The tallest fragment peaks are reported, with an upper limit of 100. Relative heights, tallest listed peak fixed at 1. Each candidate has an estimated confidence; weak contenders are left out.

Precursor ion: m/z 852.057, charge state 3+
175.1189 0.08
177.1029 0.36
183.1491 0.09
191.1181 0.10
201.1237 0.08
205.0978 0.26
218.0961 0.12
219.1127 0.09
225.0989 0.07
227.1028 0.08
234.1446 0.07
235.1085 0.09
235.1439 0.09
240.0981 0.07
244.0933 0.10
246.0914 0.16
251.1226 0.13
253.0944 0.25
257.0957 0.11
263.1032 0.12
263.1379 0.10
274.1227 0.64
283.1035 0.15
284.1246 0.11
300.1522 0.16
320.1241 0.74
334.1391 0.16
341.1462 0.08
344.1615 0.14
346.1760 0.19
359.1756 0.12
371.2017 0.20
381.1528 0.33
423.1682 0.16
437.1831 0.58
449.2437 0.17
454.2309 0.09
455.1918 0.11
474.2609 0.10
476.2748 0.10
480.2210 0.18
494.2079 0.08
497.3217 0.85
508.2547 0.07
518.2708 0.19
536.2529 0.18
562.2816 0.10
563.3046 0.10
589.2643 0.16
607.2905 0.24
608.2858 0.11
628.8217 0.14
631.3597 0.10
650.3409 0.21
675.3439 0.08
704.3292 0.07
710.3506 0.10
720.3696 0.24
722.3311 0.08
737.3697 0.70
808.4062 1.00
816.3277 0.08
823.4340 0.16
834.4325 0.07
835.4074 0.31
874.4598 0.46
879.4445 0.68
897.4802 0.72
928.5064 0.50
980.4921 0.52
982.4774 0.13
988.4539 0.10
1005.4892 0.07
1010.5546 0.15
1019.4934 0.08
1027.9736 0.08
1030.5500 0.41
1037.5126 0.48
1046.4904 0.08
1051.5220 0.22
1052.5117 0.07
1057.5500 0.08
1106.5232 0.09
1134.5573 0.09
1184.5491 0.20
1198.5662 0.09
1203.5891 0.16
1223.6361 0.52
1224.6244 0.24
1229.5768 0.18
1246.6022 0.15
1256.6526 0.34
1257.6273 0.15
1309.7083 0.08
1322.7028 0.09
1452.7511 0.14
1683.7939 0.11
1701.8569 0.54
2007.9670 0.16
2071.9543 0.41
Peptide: GFDYPVM(+15.99)EDNNPEGVGWLFHSK, 0.75; or GFDYP(+15.99)VMEDNNPEGVGWLFHSK, 0.15
Taxon: Danio rerio; Measured neutral mass: 2553.149 Da
Peak assignments for the leading candidate: b3 = 320.1241; y7 = 874.4598; y18 = 2071.9543; y9 = 1030.5500; a2 = 177.1029; y11 = 1256.6526; b2 = 205.0978; y3 = 371.2017; y4 = 518.2708; y18-CH4SO = 2007.9670; y11++ = 628.8217; y4-NH3++ = 251.1226; y5 = 631.3597; y18-NH3++ = 1027.9736; y2 = 234.1446

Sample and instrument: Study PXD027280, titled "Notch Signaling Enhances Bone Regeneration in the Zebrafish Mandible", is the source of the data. Derived from Danio rerio. The study asks how Notch signaling affects bone regeneration after mandibular injury in zebrafish, using pharmacological Notch inhibition and conditional transgenic Notch stimulation. Proteomics of the regenerating mandible tissue was used to examine how Notch shapes the metabolic landscape of the callus. Enzyme: trypsin. Acquired on Q Exactive HF. Fragment m/z values are singly charged equivalents where a charge could be assigned, and as recorded otherwise.